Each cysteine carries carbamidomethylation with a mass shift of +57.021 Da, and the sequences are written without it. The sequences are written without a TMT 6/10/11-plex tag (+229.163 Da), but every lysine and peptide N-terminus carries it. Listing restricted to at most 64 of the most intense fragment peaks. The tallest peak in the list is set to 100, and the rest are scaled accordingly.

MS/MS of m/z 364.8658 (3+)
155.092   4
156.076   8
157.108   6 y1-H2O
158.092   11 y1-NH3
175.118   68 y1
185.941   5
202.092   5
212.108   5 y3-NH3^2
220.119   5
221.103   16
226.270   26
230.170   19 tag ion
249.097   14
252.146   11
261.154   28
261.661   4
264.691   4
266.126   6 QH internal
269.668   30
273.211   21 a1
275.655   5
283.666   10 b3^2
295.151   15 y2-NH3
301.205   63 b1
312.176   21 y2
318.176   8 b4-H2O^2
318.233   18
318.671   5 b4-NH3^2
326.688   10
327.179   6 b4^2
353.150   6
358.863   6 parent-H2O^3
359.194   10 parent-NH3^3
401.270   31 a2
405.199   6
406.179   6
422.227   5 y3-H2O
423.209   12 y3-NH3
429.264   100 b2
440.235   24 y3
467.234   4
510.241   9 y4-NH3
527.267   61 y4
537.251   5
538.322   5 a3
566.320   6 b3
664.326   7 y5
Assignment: AQHSQHR
How sure: 0.99
Modified residues: only the fixed ones
Calculated monoisotopic mass: 1091.5787 Da
Matched intensity: 71%
Bonds covered: 6 of 6
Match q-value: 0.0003
Measured neutral mass: 1091.576 Da

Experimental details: This sample is of Homo sapiens origin. Recorded for this sample: strain: SaOS-2; material: osteosarcoma cells; tmt mix: MST4 overexpression and empty vector control, three replicates each. The proteins were cleaved with trypsin. The instrument was Orbitrap Fusion, and the fragmentation method was HCD.